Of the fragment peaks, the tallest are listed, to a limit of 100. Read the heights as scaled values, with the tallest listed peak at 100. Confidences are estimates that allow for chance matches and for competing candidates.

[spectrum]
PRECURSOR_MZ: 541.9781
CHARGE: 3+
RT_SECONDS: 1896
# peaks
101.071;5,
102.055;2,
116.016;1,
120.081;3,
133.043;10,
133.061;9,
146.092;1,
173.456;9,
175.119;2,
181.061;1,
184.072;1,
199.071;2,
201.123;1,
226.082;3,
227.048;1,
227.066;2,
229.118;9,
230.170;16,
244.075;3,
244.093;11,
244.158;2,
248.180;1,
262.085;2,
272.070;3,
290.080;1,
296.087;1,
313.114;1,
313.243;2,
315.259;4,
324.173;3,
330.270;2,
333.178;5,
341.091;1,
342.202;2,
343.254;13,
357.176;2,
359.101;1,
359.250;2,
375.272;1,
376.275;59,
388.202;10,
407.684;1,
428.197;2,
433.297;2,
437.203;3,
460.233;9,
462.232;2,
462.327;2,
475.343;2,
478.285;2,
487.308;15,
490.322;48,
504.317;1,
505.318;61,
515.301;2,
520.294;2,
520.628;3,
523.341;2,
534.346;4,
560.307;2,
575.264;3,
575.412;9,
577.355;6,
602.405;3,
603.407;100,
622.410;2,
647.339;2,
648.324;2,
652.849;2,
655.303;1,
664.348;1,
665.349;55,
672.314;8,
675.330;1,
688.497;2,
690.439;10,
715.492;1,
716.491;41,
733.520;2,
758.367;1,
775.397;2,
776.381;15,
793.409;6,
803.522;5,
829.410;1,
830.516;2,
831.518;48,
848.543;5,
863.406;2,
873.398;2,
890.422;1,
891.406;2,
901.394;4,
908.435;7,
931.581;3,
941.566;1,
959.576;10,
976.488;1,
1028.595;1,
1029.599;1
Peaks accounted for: 376.275 y_1 +K[+229.1629]; 505.318 y_2 +E; 665.349 y_3 +C[+57.0215]; 333.178 y_3^2; 793.409 y_4 +Q; 908.435 y_5 +D; 343.254 b_1 +[+229.1629]-L; 490.322 b_2 +F; 603.407 b_3 +L; 716.491 b_4 +L; 831.518 b_5 +D; 959.576 b_6 +Q; 359.250 y_1-NH3; 487.308 y_2-H2O; 244.158 y_2-H2O^2; 647.339 y_3-H2O; 648.324 y_3-NH3; 324.173 y_3-H2O^2; 775.397 y_4-H2O; 776.381 y_4-NH3; 388.202 y_4-H2O^2; 890.422 y_5-H2O; 891.406 y_5-NH3; 941.566 b_6-H2O; 315.259 a_1; 462.327 a_2; 575.412 a_3; 688.497 a_4; 803.522 a_5; 931.581 a_6; 201.123 internal-LD-CO; 229.118 internal-LD; 244.093 internal-DQ; 262.085 internal-C[+57.0215]E-CO; 272.070 internal-C[+57.0215]E-H2O; 290.080 internal-C[+57.0215]E; 342.202 internal-LLD; 357.176 internal-LDQ; 101.071 Q immonium; 102.055 E immonium; 120.081 F immonium; 133.043 C(cam) immonium; 230.170 intact tag
Call: [+229.1629]-LFLLDQC[+57.0215]EK[+229.1629] (0.99)
Mods: a TMT 6/10/11-plex tag on the N-terminus, carbamidomethylation on C7 and a TMT 6/10/11-plex tag on K9; Calculated monoisotopic mass: 1622.9108 Da; Error: +1.1 ppm; Share of listed intensity explained: 81%; Bonds covered: 8 of 8; From protein: Coiled-coil domain-containing protein 81 (CCDC81, Q6ZN84); Species: Homo sapiens; Precursor neutral mass: 1622.912 Da; Residues whose order the peaks leave open: none

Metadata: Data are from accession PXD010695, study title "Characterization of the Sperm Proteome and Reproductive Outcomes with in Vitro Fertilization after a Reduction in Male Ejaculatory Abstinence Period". Species of origin: Homo sapiens. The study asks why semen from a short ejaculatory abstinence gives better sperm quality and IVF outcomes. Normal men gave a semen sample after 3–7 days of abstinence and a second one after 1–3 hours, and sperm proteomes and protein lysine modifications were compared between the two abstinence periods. Sample details: material: sperm from semen; clinical group: normal. The peptides result from digestion with trypsin. The spectra come from Orbitrap Fusion, and fragmentation was by HCD.